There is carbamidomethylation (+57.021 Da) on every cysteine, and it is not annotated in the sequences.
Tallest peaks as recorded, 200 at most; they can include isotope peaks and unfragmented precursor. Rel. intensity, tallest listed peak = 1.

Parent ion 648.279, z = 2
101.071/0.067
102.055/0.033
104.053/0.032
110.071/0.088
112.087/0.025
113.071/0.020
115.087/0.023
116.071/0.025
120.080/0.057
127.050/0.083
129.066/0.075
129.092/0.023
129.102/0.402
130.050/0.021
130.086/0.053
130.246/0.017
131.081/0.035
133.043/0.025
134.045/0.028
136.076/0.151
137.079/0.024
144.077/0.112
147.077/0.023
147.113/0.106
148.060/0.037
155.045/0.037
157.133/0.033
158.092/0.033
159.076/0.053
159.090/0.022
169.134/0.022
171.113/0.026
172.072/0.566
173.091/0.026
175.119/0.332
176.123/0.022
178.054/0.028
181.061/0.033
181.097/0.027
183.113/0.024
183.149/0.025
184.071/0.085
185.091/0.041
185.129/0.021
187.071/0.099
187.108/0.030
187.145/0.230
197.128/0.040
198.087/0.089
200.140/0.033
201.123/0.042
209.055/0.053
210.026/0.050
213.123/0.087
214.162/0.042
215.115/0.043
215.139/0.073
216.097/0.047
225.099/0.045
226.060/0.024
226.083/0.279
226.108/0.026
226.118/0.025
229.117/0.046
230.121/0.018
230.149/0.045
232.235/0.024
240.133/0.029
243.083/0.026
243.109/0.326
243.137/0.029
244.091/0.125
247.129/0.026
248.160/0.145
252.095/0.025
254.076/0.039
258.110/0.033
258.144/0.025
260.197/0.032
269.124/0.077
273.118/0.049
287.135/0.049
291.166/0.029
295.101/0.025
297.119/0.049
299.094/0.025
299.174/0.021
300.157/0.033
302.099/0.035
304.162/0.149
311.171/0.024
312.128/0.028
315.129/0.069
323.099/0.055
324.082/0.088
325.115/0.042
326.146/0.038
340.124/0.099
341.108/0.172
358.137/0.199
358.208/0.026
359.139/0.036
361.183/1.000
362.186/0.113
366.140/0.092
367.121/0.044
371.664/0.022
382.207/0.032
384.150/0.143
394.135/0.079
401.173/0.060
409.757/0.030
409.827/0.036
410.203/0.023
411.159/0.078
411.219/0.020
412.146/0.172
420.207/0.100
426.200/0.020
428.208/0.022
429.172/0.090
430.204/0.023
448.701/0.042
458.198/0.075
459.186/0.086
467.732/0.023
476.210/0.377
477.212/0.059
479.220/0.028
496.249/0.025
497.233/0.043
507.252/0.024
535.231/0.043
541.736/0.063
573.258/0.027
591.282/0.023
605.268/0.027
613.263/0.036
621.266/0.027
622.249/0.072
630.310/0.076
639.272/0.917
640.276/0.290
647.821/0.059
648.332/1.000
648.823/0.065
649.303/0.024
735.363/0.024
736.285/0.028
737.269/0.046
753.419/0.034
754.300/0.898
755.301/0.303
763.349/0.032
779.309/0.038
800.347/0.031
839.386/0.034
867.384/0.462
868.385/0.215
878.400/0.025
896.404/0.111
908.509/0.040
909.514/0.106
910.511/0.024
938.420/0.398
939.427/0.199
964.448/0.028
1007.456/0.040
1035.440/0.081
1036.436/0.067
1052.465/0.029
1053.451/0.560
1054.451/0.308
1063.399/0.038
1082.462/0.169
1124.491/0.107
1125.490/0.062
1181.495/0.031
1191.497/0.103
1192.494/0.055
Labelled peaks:
| m/z | ion |
|---|---|
| 175.119 | y1 |
| 304.162 | y2 |
| 361.183 | y3 |
| 639.272 | y5 |
| 867.384 | y7 |
| 1053.451 | y9 |
| 243.109 | b2 |
| 429.172 | b4 |
| 158.092 | y1-NH3 |
| 287.135 | y2-NH3 |
| 621.266 | y5-H2O |
| 622.249 | y5-NH3 |
| 1035.440 | y9-H2O |
| 225.099 | b2-H2O |
| 226.083 | b2-NH3 |
| 411.159 | b4-H2O |
| 412.146 | b4-NH3 |
| 754.300 | b7-H2O |
| 101.071 | a1 |
| 215.115 | a2 |
| 144.077 | internal NG-CO |
| 159.076 | internal GE-CO |
| 172.072 | internal NG |
| 187.071 | internal GE |
| 201.123 | internal EV-CO |
| 229.117 | internal EV |
| 102.055 | imm E |
| 112.087 | imm R-NH3 |
| 136.076 | imm Y |
| 137.079 | imm Y M+1 |
| 176.123 | y1 M+1 |
| 230.121 | internal EV M+1 |
| 362.186 | y3 M+1 |
| 640.276 | y5 M+1 |
| 755.301 | b7-H2O M+1 |
| 868.385 | y7 M+1 |
| 1036.436 | y9-H2O M+1 |
| 1054.451 | y9 M+1 |
Candidate: QNGEVEDYGER (85%); else QNGEVEYDGER (15%)
Mods: none
Theoretical neutral mass: 1294.5426 Da
Share of listed intensity explained: 47%
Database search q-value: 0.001
From protein: Uncharacterized protein (DPMN_071059, A0A9D3Z1V0)
Location: 37-47
Measured neutral mass: 1294.543 Da

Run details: organism=Dreissena rostriformis bugensis. The sample: material: digestive gland. Proteins were cut into peptides with trypsin. Source instrument: Q Exactive HF-X.